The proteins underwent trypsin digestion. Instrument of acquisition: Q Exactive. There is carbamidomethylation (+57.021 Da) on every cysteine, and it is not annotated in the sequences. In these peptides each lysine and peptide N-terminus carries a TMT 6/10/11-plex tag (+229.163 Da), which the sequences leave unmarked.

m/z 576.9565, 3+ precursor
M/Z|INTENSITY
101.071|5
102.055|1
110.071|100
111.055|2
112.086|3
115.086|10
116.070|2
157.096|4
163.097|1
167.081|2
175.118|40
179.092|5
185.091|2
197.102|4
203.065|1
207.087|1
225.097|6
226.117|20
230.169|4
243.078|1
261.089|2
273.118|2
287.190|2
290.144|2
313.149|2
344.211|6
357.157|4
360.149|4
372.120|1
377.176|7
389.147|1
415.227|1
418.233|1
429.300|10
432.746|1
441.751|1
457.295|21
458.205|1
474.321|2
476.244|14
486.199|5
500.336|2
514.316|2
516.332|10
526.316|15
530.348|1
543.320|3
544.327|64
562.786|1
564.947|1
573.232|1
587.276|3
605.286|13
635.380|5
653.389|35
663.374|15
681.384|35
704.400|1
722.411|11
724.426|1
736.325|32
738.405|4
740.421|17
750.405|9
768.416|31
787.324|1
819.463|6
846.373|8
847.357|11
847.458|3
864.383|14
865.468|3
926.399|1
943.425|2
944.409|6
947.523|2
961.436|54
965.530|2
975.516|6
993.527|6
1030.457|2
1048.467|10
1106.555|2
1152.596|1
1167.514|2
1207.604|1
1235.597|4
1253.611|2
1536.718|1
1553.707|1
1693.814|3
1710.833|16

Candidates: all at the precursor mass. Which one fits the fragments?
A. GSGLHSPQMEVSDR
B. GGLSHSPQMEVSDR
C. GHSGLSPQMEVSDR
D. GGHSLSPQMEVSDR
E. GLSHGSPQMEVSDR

It is B, GGLSHSPQMEVSDR. Matching b and y ions: 17 for A, 19 for B, 16 for C, 17 for D and 16 for E.

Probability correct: 99%
Explained peaks:
ion	m/z
immonium H	110.071
b4	544.327
y8	961.436
y1	175.118
b5	681.384
a5	653.389
y6	736.325
b6	768.416
b3	457.295
int(PQ)	226.117
a6	740.421
b4-H2O	526.316
b5-H2O	663.374
y4	476.244
y7	864.383
y5	605.286
y7-NH3	847.357
a3	429.300
y9	1048.467
a4	516.332
b6-H2O	750.405
y7-H2O	846.373
y3	377.176
b8-H2O	975.516
y8-NH3	944.409
int(SH)	225.097
b2	344.211
b8	993.527
immonium Q	101.071
int(PQME)	486.199
whole tag	230.169
y3-NH3	360.149
int(SH-CO)	197.102
int(SP-CO)	157.096
b10-H2O	1235.597
int(PQM)	357.157
b7	865.468
immonium R-NH3	112.086
b7-H2O	847.458
y5-H2O	587.276
int(ME)	261.089
int(SP)	185.091
y10-H2O	1167.514
y2-NH3	273.118
y8-H2O	943.425
int(SP-H2O)	167.081
a8	965.530
b10	1253.611
y2	290.144
b9-H2O	1106.555
y9-H2O	1030.457
int(SPQ)	313.149
b1	287.190
b13-H2O	1536.718
int(QME)	389.147
int(SD)	203.065
int(SH-H2O)	207.087
immonium E	102.055
int(ME-H2O)	243.078
b9^2+	562.786